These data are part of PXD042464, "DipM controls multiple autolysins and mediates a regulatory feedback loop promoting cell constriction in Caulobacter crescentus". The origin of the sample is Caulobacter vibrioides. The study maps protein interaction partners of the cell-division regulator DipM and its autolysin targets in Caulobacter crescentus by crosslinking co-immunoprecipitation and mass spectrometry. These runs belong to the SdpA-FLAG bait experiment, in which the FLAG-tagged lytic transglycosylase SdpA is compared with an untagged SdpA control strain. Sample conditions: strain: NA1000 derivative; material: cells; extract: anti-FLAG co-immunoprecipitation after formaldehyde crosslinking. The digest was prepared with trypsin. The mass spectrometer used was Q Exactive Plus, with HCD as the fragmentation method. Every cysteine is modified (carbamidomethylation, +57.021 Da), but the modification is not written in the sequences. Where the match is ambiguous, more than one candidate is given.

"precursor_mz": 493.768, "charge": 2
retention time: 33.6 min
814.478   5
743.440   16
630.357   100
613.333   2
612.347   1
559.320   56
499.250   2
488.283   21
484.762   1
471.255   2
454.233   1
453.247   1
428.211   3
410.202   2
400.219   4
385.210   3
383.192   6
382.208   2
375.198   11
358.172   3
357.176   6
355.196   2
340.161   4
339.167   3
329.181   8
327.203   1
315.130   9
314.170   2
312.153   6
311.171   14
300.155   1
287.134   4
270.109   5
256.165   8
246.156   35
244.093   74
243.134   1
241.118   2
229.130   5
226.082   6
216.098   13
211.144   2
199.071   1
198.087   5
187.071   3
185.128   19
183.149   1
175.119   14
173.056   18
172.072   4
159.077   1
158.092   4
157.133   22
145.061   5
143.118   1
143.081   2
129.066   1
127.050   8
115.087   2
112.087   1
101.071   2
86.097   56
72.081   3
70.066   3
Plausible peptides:
1. GDALAALEAR - 0.99
Molecular formula: C41H71N13O15
Theoretical neutral mass: 985.5193 Da
Explained intensity: 86%
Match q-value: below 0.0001
Precursor neutral mass: 985.521 Da
Order not fixed by the main ion series: G1-D2
Assigned peaks:
175.119 → y1
246.156 → y2
375.198 → y3
488.283 → y4
559.320 → y5
630.357 → y6
743.440 → y7
814.478 → y8
173.056 → b2
244.093 → b3
357.176 → b4
428.211 → b5
499.250 → b6
158.092 → y1-17
229.130 → y2-17
358.172 → y3-17
471.255 → y4-17
613.333 → y6-17
226.082 → b3-18
339.167 → b4-18
410.202 → b5-18
145.061 → a2
216.098 → a3
329.181 → a4
400.219 → a5
484.762 → precursor-18(2+)
115.087 → AA-28 internal
143.081 → AA internal
157.133 → AL-28 internal
159.077 → DA-28 internal
185.128 → AL internal
187.071 → DA internal
243.134 → LE internal
256.165 → ALA internal
300.155 → DAL internal
314.170 → ALE internal
327.203 → ALAA internal
385.210 → AALE internal
86.097 → imm. L/I
112.087 → imm. R-17